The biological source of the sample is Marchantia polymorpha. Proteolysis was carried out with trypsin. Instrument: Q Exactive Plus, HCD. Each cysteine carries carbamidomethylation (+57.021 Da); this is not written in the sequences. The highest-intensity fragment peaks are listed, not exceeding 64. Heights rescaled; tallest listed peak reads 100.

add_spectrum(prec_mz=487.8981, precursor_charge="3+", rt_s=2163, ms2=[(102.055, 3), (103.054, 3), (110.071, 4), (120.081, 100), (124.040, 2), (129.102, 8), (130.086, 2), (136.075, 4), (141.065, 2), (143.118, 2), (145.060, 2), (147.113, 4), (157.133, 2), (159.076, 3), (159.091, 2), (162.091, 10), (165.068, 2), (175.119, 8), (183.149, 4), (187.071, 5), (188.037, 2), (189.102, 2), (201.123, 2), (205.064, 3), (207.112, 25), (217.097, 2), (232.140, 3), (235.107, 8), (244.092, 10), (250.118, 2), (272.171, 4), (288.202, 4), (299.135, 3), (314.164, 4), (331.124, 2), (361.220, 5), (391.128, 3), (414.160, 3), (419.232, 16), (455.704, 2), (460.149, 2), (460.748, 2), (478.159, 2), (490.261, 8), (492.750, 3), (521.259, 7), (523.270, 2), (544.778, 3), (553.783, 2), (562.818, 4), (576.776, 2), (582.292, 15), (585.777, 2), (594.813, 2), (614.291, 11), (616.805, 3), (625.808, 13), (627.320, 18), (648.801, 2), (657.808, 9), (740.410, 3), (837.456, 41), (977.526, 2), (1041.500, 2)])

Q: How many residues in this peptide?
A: 13 amino acid residues.

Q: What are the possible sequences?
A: FSGEGM[Oxidation]PIHESVR (confidence 99%)

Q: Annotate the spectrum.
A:
mz,ion
175.119,y1
361.220,y3
490.261,y4
627.320,y5
314.164,y5^2+
740.410,y6
837.456,y7
419.232,y7^2+
492.750,y8^2+
521.259,y9^2+
585.777,y10^2+
614.291,y11^2+
657.808,y12^2+
235.107,b2
460.748,y8-CH4SO^2+
553.783,y10-CH4SO^2+
576.776,y10-H2O^2+
582.292,y11-CH4SO^2+
625.808,y12-CH4SO^2+
648.801,y12-H2O^2+
217.097,b2-H2O
207.112,a2
145.060,int(SG)
159.076,int(GE-CO)
187.071,int(GE)
205.064,int(GM[Oxidation])
244.092,int(GEG)
331.124,int(SGEG)
391.128,int(GEGM[Oxidation])
102.055,imm. E
110.071,imm. H
120.081,imm. F

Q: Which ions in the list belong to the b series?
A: b2.

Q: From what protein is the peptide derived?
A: DnaJ protein ERDJ3B (AXG93_2294s1190, A0A176WG55), residues 357 to 369 (not unique: other genes encoding it, 1).

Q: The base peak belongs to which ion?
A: m/z 120.081 is assigned as imm. F, that is, the immonium ion of phenylalanine.